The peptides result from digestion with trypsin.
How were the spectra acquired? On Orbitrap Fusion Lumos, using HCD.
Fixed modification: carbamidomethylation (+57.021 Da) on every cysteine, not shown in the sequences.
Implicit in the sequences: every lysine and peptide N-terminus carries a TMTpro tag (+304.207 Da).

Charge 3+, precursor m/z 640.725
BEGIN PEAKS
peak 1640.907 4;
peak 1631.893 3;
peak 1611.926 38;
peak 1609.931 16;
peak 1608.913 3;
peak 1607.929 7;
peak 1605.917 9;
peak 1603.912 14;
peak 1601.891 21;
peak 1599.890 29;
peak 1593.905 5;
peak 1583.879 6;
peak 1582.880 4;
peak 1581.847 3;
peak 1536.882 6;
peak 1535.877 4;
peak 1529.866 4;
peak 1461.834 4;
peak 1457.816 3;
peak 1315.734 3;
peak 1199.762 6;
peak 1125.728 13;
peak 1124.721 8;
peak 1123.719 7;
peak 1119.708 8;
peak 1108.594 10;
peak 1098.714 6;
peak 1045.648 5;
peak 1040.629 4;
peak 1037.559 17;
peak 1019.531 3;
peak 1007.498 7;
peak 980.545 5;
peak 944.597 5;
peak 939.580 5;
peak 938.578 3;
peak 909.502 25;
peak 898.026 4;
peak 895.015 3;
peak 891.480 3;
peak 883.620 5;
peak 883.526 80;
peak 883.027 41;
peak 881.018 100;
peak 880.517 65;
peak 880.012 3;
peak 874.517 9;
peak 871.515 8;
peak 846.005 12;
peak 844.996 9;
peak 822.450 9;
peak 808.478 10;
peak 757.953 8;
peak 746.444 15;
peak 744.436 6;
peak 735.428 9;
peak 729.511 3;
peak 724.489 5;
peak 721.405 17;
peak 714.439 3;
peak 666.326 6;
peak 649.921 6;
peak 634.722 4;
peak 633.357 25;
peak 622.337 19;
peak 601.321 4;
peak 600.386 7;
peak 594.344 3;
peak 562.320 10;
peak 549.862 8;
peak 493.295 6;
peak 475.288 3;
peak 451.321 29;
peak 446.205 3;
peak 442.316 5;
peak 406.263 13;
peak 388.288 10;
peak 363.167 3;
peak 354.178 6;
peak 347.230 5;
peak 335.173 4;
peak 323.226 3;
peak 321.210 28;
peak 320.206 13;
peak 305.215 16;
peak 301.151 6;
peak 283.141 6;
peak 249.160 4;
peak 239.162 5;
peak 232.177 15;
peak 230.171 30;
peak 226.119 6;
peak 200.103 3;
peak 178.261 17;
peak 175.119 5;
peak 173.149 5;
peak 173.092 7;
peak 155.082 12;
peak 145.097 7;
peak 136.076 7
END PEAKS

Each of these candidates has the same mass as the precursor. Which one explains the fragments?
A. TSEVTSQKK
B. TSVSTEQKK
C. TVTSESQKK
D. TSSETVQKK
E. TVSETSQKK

Choice A (TSEVTSQKK).

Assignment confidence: 99%
Fragment matches: y1 (451.321), b3 (622.337), b4 (721.405), intact tag (305.215), b1 (406.263), b8^2 (735.428), b5 (822.450), y8^2 (757.953), y4^2 (549.862), y5^2 (600.386), y4 (1098.714), y5 (1199.762), y6^2 (649.921), b2 (493.295), y2 (883.620), y2^2 (442.316), precursor-18^3 (634.722), b6-18 (891.480), b2-18 (475.288), y7^2 (714.439), b7-18 (1019.531), a3 (594.344)